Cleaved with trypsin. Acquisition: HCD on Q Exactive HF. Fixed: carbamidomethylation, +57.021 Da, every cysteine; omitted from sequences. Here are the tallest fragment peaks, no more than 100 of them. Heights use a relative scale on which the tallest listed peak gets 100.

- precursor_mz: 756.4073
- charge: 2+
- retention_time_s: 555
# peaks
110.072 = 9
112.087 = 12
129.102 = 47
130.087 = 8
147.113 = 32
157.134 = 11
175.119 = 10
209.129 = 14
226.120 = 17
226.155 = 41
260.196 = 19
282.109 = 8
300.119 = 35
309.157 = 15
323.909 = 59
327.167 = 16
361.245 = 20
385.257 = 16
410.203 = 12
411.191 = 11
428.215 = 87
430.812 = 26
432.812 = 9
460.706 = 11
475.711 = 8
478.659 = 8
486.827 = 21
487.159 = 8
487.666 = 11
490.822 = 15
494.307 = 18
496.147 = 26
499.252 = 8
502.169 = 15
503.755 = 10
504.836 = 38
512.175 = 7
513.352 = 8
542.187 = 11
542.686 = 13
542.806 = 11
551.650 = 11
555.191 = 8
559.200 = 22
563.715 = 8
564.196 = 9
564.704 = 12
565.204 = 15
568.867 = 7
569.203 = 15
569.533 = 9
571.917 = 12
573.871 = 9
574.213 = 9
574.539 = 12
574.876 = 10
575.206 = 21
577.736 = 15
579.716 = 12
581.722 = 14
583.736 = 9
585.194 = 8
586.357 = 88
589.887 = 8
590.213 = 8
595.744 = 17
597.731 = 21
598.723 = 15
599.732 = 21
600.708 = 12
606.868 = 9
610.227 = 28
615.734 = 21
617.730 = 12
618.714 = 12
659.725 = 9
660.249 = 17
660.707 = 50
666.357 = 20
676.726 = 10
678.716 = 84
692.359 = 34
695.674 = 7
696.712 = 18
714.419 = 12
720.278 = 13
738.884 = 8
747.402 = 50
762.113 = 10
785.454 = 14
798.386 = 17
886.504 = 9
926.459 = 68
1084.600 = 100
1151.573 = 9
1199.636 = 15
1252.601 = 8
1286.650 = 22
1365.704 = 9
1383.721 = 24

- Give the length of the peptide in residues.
  14 residues long.

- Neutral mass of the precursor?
  That works out to 1510.800 Da: (m/z − 1.00728) × 2.

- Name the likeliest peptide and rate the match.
  * KPSDPTTAQPQTLK | 0.99

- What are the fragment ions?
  {"y10": 1084.600, "y5": 586.357, "b4": 428.215, "b9": 926.459, "precursor-H2O(2+)": 747.402, "y1-H2O": 129.102, "b2": 226.155, "PSD internal": 300.119, "y13(2+)": 692.359, "y1": 147.113, "y13": 1383.721, "y12": 1286.650, "y3": 361.245, "y2": 260.196, "PQT internal": 327.167, "PQT-H2O internal": 309.157, "y11": 1199.636, "b2-NH3": 209.129, "y7": 785.454, "y6": 714.419, "b4-H2O": 410.203, "b4-NH3": 411.191, "y10(2+)": 542.806, "y8": 886.504, "b11": 1151.573, "b13": 1365.704, "y1-NH3": 130.087, "PTTAQ internal": 499.252, "PSD-H2O internal": 282.109}

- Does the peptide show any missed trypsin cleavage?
  None were missed.

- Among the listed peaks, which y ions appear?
  y1, y2, y3, y5, y6, y7, y8, y10, y11, y12 and y13.